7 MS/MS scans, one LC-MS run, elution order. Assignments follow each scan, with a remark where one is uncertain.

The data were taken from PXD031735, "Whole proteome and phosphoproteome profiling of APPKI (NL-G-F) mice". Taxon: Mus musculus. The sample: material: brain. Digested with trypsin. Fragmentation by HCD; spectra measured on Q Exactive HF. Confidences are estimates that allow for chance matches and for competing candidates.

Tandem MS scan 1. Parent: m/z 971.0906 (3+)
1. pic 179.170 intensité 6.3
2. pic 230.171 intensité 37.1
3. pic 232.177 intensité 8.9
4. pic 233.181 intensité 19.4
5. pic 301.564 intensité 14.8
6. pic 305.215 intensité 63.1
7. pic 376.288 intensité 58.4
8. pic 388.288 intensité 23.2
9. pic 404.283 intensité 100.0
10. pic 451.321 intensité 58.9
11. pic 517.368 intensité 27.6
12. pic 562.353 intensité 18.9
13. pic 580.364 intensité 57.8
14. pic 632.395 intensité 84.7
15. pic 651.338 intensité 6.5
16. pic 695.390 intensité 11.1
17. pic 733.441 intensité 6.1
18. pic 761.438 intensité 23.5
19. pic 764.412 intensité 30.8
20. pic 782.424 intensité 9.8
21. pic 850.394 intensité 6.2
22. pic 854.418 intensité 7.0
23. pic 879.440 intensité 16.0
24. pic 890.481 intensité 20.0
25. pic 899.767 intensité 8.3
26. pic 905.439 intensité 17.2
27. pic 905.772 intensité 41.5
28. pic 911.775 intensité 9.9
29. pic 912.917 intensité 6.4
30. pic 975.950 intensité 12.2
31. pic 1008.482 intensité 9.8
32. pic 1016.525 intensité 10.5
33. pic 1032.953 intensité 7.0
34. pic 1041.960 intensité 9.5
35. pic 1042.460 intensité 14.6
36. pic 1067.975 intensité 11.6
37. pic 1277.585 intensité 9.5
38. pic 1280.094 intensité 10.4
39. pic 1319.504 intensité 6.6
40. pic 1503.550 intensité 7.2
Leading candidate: [+304.2071]-VLDEEGS[+79.9663]EREFEEDS[+79.9663]DEK[+304.2071] at M+1
Estimated confidence: confident, 99%
Close rivals: none found
Ions assigned: 451.32 is y1 +K[+304.2071], 580.36 is y2 +E, 695.39 is y3 +D, 404.28 is b1 +[+304.2071]-V, 517.37 is b2 +L, 632.40 is b3 +D, 761.44 is b4 +E, 890.48 is b5 +E, 562.35 is y2-H2O, 764.41 is y4-H3PO4, 879.44 is y5-H3PO4, 1008.48 is y6-H3PO4, 1016.53 is b7-H3PO4, 651.34 is b9-H3PO4++, 975.95 is b14-H3PO4++, 376.29 is a1, 733.44 is a4, 305.22 is whole tag

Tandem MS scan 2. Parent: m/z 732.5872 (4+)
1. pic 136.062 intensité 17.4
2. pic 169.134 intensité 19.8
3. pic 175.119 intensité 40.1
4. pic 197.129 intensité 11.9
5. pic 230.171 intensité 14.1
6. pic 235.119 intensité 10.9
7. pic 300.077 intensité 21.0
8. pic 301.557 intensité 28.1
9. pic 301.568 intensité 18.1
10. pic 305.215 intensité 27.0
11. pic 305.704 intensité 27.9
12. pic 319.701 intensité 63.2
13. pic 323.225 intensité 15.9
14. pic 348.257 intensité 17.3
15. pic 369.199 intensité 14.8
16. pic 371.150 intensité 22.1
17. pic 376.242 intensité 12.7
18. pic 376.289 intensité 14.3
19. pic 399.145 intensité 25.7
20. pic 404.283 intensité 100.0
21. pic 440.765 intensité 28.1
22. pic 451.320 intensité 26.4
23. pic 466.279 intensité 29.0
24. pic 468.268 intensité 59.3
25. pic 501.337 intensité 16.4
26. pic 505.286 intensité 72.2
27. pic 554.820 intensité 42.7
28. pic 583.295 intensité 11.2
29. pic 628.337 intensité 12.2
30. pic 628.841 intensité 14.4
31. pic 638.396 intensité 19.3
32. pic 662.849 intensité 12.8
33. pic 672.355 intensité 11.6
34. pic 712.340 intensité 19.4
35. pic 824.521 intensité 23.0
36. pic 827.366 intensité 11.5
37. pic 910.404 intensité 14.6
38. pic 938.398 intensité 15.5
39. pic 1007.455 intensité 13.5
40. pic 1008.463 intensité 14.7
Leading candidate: [+304.2071]-VPHLEEVM[+15.9949]S[+79.9663]PVTTPT[+79.9663]DEDVGHR at M+2
Estimated confidence: likely, 75%
Close rivals: [+304.2071]-VPHLEEVM[+15.9949]SPVTT[+79.9663]PT[+79.9663]DEDVGHR at M+2 (unlikely, 15%); [+304.2071]-VPHLEEVM[+15.9949]SPVT[+79.9663]TPT[+79.9663]DEDVGHR at M+2 (unlikely, 5%)
Ions assigned (first sequence): 175.12 is y1 +R, 369.20 is y3 +GH, 468.27 is y4 +V, 583.30 is y5 +D, 712.34 is y6 +E, 827.37 is y7 +D, 404.28 is b1 +[+304.2071]-V, 501.34 is b2 +P, 638.40 is b3 +H, 319.70 is b3++, 376.24 is b4++ +L, 440.77 is b5++ +E, 505.29 is b6++ +E, 554.82 is b7++ +V, 628.34 is b8++ +M[+15.9949], 910.40 is y8-H3PO4, 1007.46 is y9-H3PO4, 662.85 is b9-H3PO4++, 376.29 is a1, 169.13 is internal PV-CO, 197.13 is internal PV, 235.12 is internal PH, 305.22 is whole tag, 628.84 is b8++ M+1, 1008.46 is y9-H3PO4 M+1

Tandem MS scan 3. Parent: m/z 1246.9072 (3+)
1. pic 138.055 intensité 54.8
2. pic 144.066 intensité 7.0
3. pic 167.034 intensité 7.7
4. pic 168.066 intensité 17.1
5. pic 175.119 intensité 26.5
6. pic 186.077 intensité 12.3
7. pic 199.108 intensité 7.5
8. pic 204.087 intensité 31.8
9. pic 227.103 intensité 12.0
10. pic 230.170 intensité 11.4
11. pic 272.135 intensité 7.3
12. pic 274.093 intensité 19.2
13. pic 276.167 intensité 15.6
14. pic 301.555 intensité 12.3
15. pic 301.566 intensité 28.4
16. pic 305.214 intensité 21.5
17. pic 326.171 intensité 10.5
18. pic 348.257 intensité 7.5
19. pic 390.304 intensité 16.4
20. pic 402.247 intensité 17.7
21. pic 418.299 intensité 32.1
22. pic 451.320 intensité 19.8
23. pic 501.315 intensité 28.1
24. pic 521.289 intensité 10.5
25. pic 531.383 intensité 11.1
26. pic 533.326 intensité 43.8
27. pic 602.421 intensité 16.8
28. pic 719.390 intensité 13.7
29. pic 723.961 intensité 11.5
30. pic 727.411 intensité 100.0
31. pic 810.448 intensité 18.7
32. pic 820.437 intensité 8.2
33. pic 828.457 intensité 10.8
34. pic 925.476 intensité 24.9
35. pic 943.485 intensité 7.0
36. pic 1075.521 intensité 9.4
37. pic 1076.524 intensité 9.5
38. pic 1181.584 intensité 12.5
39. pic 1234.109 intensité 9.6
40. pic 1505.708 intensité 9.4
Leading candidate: [+304.2071]-LDGETAS[+79.9663]DSESRAETAPLPTSVDDT[+79.9663]PEVLNR at M+2
Estimated confidence: unlikely, 15%
Close rivals: [+304.2071]-LDGETAS[+79.9663]DSESRAETAPLPTS[+79.9663]VDDTPEVLNR at M+2 (unlikely, 10%); [+304.2071]-LDGETASDS[+79.9663]ESRAETAPLPTSVDDT[+79.9663]PEVLNR at M+2 (unlikely, 5%); [+304.2071]-LDGETAS[+79.9663]DSESRAETAPLPT[+79.9663]SVDDTPEVLNR at M+2 (unlikely, 5%)
Ions assigned (first sequence): 175.12 is y1 +R, 402.25 is y3 +LN, 501.32 is y4 +V, 727.41 is y6 +PE, 418.30 is b1 +[+304.2071]-L, 533.33 is b2 +D, 719.39 is b4 +GE, 820.44 is b5 +T, 272.14 is y2-NH3, 810.45 is y7-H3PO4, 925.48 is y8-H3PO4, 1075.52 is b8-H3PO4, 390.30 is a1, 199.11 is internal PT, 227.10 is internal PE, 326.17 is internal PEV, 305.21 is whole tag, 1076.52 is b8-H3PO4 M+1

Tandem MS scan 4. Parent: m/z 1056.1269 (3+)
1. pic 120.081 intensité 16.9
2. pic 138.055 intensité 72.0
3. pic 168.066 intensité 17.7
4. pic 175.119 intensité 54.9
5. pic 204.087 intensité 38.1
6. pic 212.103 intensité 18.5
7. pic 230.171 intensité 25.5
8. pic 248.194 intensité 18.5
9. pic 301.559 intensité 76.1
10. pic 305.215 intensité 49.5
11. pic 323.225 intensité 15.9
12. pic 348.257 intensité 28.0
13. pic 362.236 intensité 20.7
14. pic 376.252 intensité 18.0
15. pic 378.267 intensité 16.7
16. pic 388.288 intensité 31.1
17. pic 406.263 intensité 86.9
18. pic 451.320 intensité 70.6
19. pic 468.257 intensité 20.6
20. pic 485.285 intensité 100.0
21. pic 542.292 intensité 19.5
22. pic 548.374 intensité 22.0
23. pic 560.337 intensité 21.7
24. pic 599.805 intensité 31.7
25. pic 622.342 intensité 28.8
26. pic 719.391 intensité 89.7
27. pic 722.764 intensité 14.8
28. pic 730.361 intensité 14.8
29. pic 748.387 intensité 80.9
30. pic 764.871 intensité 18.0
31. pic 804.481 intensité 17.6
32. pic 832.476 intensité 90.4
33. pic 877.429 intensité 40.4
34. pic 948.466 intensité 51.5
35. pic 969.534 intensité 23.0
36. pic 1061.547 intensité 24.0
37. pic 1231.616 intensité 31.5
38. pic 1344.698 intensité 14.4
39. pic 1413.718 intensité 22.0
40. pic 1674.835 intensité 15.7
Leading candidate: [+304.2071]-TPSELHNDNFS[+79.9663]LS[+79.9663]TIAEGS[+79.9663]HPNVR
Estimated confidence: possible, 50%
Close rivals: [+304.2071]-TPSELHNDNFS[+79.9663]LST[+79.9663]IAEGS[+79.9663]HPNVR (possible, 45%)
Ions assigned (first sequence): 175.12 is y1 +R, 485.29 is y4 +PNV, 622.34 is y5 +H, 406.26 is b1 +[+304.2071]-T, 719.39 is b4 +PSE, 832.48 is b5 +L, 969.53 is b6 +H, 542.29 is b7++ +N, 599.81 is b8++ +D, 730.36 is b10++ +NF, 468.26 is y4-NH3, 748.39 is y7-H3PO4, 877.43 is y8-H3PO4, 948.47 is y9-H3PO4, 1061.55 is y10-H3PO4, 764.87 is b11-H3PO4++, 378.27 is a1, 804.48 is a5, 212.10 is internal PN, 120.08 is Imm-F, 305.22 is whole tag

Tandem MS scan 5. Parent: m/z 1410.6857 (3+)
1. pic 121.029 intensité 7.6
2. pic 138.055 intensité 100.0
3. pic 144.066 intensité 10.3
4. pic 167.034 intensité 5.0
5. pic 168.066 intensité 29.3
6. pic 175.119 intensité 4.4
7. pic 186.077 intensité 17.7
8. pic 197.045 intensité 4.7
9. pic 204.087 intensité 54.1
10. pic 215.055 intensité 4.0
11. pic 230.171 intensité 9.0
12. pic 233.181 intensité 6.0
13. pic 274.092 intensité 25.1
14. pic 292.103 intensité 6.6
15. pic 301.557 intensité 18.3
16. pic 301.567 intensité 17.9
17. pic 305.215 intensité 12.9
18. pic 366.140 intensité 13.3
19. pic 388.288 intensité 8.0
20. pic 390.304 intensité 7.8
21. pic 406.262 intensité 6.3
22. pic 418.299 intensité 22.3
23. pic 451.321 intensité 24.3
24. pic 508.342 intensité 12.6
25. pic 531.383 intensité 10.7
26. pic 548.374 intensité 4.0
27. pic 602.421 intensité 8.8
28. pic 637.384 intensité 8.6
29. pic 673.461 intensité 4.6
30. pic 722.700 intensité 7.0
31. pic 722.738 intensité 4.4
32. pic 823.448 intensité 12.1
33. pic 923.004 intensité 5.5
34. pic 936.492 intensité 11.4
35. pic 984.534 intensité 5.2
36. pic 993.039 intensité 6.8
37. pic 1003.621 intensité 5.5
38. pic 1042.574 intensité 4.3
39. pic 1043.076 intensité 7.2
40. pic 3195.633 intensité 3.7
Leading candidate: [+304.2071]-LIAASSRPNQAGSEGQLVLSSSQS[+79.9663]EES[+79.9663]DLGEEGK[+304.2071] at M+1
Estimated confidence: unlikely, 15%
Close rivals: [+304.2071]-LIAASSRPNQAGSEGQLVLSSS[+79.9663]QSEES[+79.9663]DLGEEGK[+304.2071] at M+1 (unlikely, 10%); [+304.2071]-LIAASSRPNQAGSEGQLVLSS[+79.9663]SQSEES[+79.9663]DLGEEGK[+304.2071] at M+1 (unlikely, 10%); [+304.2071]-LIAASSRPNQAGSEGQLVLS[+79.9663]SSQSEES[+79.9663]DLGEEGK[+304.2071] at M+1 (unlikely, 10%)
Ions assigned (first sequence): 451.32 is y1 +K[+304.2071], 508.34 is y2 +G, 637.38 is y3 +E, 823.45 is y5 +GE, 418.30 is b1 +[+304.2071]-L, 531.38 is b2 +I, 602.42 is b3 +A, 673.46 is b4 +A, 1003.62 is b7 +SSR, 936.49 is b16++, 993.04 is b17++ +L, 1042.57 is b18++ +V, 984.53 is b17-NH3++, 390.30 is a1, 305.22 is whole tag, 1043.08 is b18++ M+1

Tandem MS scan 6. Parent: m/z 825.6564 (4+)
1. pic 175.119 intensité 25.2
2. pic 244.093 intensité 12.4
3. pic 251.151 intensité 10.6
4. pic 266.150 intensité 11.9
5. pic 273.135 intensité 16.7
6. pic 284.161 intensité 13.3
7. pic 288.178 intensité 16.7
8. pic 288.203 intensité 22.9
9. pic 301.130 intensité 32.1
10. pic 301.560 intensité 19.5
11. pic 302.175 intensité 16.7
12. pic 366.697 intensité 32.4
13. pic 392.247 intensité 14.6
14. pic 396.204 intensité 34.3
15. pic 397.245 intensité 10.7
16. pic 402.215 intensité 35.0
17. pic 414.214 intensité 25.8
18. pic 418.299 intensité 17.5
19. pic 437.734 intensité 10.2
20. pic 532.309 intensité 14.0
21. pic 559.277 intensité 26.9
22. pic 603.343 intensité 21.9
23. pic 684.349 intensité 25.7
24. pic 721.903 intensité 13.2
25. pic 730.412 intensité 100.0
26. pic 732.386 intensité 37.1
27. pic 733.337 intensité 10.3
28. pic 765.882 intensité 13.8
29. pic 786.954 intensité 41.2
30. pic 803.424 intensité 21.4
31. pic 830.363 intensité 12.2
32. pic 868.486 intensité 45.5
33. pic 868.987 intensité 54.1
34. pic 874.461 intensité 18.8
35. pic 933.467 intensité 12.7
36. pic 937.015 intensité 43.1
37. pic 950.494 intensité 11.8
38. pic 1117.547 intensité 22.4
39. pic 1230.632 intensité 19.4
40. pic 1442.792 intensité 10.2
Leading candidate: [+304.2071]-SAS[+79.9663]AEAANEIHYIPSVLIGGHGRES[+79.9663]LR at M+1
Estimated confidence: likely, 75%
Close rivals: [+304.2071]-S[+79.9663]ASAEAANEIHYIPSVLIGGHGRES[+79.9663]LR at M+1 (unlikely, 10%); [+304.2071]-SAS[+79.9663]AEAANEIHYIPS[+79.9663]VLIGGHGRESLR at M+1 (unlikely, 10%)
Ions assigned (first sequence): 175.12 is y1 +R, 288.20 is y2 +L, 392.25 is b1 +[+304.2071]-S, 830.36 is b5, 733.34 is b11++, 950.49 is y9-H3PO4, 730.41 is y14-H3PO4++, 786.95 is y15-H3PO4++, 868.49 is y16-H3PO4++, 937.02 is y17-H3PO4++, 532.31 is b3-H3PO4, 603.34 is b4-H3PO4, 732.39 is b5-H3PO4, 803.42 is b6-H3PO4, 874.46 is b7-H3PO4, 1117.55 is b9-H3PO4, 1230.63 is b10-H3PO4, 684.35 is b11-H3PO4++, 765.88 is b12-H3PO4++, 244.09 is internal NE, 251.15 is internal IH, 266.15 is internal PSV-H2O, 273.14 is internal HY-CO, 284.16 is internal PSV, 301.13 is internal HY, 397.25 is internal IPSV, 414.21 is internal IHY, 868.99 is y16-H3PO4++ M+1

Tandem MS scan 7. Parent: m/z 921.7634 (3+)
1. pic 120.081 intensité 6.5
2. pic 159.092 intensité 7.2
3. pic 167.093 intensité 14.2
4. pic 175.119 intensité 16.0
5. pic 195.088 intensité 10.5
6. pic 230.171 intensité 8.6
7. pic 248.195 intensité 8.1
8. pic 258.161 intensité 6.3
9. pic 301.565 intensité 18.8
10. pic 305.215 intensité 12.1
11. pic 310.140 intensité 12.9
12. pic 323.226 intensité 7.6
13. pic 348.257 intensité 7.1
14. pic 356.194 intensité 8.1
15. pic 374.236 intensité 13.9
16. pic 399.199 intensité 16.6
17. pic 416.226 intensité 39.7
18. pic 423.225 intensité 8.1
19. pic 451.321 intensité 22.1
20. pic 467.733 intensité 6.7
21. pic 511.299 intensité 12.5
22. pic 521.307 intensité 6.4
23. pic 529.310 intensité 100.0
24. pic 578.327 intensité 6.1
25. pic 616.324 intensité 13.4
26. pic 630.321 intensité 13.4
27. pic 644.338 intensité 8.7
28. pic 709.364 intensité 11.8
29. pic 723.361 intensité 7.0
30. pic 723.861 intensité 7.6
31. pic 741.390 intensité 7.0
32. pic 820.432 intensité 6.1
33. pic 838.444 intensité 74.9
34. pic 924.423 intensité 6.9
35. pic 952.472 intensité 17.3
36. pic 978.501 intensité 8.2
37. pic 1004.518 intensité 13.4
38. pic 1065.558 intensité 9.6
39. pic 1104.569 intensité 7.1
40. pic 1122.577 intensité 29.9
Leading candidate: [+304.2071]-S[+79.9663]FGSGTELGHWVTT[+79.9663]PPDIPGSR at M+1
Estimated confidence: probable, 85%
Close rivals: [+304.2071]-S[+79.9663]FGSGTELGHWVT[+79.9663]TPPDIPGSR at M+1 (unlikely, 10%)
Ions assigned (first sequence): 175.12 is y1 +R, 416.23 is y4 +PGS, 529.31 is y5 +I, 644.34 is y6 +D, 741.39 is y7 +P, 838.44 is y8 +P, 399.20 is y4-NH3, 511.30 is y5-H2O, 820.43 is y8-H2O, 521.31 is b2-H3PO4, 578.33 is b3-H3PO4, 952.47 is b7-H3PO4, 1065.56 is b8-H3PO4, 1122.58 is b9-H3PO4, 630.32 is b10-H3PO4++, 723.36 is b11-H3PO4++, 167.09 is internal GH-CO, 195.09 is internal GH, 310.14 is internal PPD, 423.23 is internal PPDI, 120.08 is Imm-F, 159.09 is Imm-W, 305.22 is whole tag, 723.86 is b11-H3PO4++ M+1